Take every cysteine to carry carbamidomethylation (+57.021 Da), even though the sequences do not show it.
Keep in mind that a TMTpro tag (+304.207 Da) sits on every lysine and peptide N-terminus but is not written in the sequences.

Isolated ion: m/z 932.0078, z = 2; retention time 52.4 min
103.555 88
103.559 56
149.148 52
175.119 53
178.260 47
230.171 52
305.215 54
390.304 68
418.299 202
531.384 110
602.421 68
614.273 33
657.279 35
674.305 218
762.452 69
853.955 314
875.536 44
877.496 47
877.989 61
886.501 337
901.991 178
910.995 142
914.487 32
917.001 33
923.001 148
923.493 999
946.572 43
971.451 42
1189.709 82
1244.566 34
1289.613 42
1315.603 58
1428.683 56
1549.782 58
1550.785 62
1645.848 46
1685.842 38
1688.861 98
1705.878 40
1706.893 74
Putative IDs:
#1 LLACIASRPGQCGR [99%]
Molecular formula: C71[13C]7H136N24[15N]2O22S2 | Explained intensity: 55% | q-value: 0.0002 | Source protein: Small ribosomal subunit protein eS8 (Rps8, P62242) | Measured neutral mass: 1862.001 Da
Matched peaks:
| m/z | ion |
|---|---|
| 175.119 | y1 |
| 674.305 | y6 |
| 418.299 | b1 |
| 531.384 | b2 |
| 602.421 | b3 |
| 762.452 | b4 |
| 875.536 | b5 |
| 946.572 | b6 |
| 1189.709 | b8 |
| 657.279 | y6-NH3 |
| 971.451 | y9-NH3 |
| 1244.566 | y11-NH3 |
| 1315.603 | y12-NH3 |
| 1428.683 | y13-NH3 |
| 390.304 | a1 |
| 923.001 | p-H2O²⁺ |
| 923.493 | p-NH3²⁺ |
| 305.215 | tag ion |

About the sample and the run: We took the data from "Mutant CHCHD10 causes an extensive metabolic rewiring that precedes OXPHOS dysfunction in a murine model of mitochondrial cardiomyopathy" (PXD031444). The material is from Mus musculus. Experimental condition: material: heart. The enzyme used for digestion was trypsin. Which instrument and fragmentation? Orbitrap Fusion Lumos and HCD.